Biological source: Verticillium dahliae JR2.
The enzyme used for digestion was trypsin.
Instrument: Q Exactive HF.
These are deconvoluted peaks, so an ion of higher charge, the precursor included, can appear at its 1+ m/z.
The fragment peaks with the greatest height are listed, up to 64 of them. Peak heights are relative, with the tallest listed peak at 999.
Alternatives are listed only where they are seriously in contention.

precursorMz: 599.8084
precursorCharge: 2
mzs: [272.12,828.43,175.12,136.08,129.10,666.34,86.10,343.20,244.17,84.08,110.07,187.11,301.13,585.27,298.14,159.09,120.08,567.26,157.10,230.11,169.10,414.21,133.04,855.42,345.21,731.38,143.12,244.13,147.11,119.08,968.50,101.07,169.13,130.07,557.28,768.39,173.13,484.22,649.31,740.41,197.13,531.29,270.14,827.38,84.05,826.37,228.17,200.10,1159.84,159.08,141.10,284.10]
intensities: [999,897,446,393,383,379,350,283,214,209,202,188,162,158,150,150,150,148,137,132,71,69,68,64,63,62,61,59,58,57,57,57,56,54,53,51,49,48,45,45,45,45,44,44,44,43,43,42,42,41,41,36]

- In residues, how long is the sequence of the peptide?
  Residues: 11.

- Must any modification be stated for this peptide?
  The answer is no.

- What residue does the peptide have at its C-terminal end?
  K, lysine.

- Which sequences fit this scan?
  VGDVPAEWTPK
Match probability: 99%

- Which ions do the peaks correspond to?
  y1 +K 147.11
y2 +P 244.17
y3 +T 345.21
y4 +W 531.29
y6 +AE 731.38
y7 +P 828.43
b2 +VG 157.10
b3 +D 272.12
a2 129.10
a3 244.13
int PAE 298.14
int PAEW 484.22
int PAEWT 585.27
imm. E-H2O 84.05
imm. K-NH3 84.08
imm. W 159.09

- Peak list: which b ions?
  b2 and b3.

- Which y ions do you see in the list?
  y1, y2, y3, y4, y6 and y7.

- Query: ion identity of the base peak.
  Assignment for m/z 272.12: b3, i.e. the first 3 residues (VGD), charge 1+.